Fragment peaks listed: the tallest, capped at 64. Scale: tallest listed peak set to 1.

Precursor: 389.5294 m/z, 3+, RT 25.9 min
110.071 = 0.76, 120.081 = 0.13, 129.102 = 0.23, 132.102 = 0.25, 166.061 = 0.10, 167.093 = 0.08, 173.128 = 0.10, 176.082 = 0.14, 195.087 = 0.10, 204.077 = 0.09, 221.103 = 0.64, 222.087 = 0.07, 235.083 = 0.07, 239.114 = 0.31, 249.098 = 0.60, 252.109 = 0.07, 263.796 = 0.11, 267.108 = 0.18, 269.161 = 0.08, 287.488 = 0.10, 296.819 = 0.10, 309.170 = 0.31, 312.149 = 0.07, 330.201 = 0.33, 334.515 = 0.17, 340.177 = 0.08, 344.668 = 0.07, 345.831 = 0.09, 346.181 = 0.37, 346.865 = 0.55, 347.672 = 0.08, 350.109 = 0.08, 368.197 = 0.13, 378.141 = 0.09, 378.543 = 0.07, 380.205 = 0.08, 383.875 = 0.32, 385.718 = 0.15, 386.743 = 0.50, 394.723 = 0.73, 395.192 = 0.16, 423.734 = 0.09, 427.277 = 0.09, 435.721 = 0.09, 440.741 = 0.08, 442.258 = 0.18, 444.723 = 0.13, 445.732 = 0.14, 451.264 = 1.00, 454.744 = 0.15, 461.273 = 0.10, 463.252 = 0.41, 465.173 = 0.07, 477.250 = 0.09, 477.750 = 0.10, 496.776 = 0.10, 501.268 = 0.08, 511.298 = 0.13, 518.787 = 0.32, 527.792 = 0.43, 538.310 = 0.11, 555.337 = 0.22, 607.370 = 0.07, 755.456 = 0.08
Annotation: y1+ at 132.102; b2+ at 239.114; b6++ at 395.192; b7++ at 444.723; y5-CH4SO+ at 607.370; b2-H2O+ at 221.103; b7-H2O++ at 435.721; precursor-CH4SO+++ at 368.197; imm H at 110.071
Sequence: THQEHRVM(+15.99)L (confidence 90%)
Elemental formula: C48H79N17O15S
Calculated mass: 1165.5662 Da
Error: +0.1 ppm
Bond coverage: 4 of 8
Protein match: Vinculin (VCL, P18206)
Position in protein: 183-191
Organism: Homo sapiens
Order not shown by the fragments: T1-H2, Q3-R6

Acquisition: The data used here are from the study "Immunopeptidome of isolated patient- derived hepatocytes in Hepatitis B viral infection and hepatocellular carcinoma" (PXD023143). Biological source: Homo sapiens. Sample details: extract: HLA-I bound peptides (immunoprecipitation). The peptides were measured without protease digestion. Note that the data were acquired on Orbitrap Fusion Lumos with HCD fragmentation.